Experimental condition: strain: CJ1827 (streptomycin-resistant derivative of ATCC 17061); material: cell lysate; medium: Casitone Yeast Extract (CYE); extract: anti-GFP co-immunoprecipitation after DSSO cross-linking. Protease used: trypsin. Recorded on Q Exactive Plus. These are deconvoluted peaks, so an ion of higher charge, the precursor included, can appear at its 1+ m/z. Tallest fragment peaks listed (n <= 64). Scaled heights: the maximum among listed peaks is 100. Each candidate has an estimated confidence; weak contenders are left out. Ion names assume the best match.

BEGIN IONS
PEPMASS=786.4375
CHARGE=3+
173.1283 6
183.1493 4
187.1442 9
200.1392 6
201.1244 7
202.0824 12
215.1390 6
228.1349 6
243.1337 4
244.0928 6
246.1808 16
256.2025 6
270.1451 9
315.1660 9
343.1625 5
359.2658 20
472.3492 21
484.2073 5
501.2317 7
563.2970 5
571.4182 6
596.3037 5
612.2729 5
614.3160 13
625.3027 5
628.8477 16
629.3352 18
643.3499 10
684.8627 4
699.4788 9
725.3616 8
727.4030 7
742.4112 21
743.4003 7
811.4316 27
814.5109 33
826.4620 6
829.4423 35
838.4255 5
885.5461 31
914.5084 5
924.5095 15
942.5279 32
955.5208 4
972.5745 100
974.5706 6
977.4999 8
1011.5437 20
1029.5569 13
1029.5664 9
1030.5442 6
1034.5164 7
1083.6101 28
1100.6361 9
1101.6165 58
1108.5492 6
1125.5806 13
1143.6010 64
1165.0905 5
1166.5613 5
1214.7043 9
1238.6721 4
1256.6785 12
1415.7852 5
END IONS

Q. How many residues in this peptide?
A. 22 residues.

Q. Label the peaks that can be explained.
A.
mz,ion
173.1283,int(LS-CO)
200.1392,int(NL-CO)
201.1244,int(LS)
202.0824,int(SN)
215.1390,int(EL-CO)
228.1349,int(NL)
243.1337,int(EL)
244.0928,int(DQ)
246.1808,y(2)
315.1660,b(6)^2
343.1625,int(DQV)
359.2658,y(3)
472.3492,y(4)
563.2970,b(11)-H2O^2
571.4182,y(5)
628.8477,b(12)^2
684.8627,b(13)-NH3^2
699.4788,y(6)
742.4112,b(7)
811.4316,b(8)-H2O
814.5109,y(7)
829.4423,b(8)
885.5461,y(8)
924.5095,b(9)-H2O
942.5279,b(9)
972.5745,y(9)
1011.5437,b(10)-H2O
1029.5569,b(10)
1083.6101,y(10)-H2O
1101.6165,y(10)
1125.5806,b(11)-H2O
1143.6010,b(11)
1214.7043,y(11)
1238.6721,b(12)-H2O
1256.6785,b(12)
1415.7852,y(13)

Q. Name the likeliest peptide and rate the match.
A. KVGNTELSISNLQ[Deamidated]SADQVLLVK, strong; else KVGNTELSISNLQSADQVLLVK via the M+1 peak, very weak

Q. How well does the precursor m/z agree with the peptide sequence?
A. m/z calculated: 786.4356. Resulting error: +2.4 ppm.

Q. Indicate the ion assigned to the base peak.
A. The identity of the m/z 972.5745 peak is y(9): the last 9 residues (SADQVLLVK), charge 1+.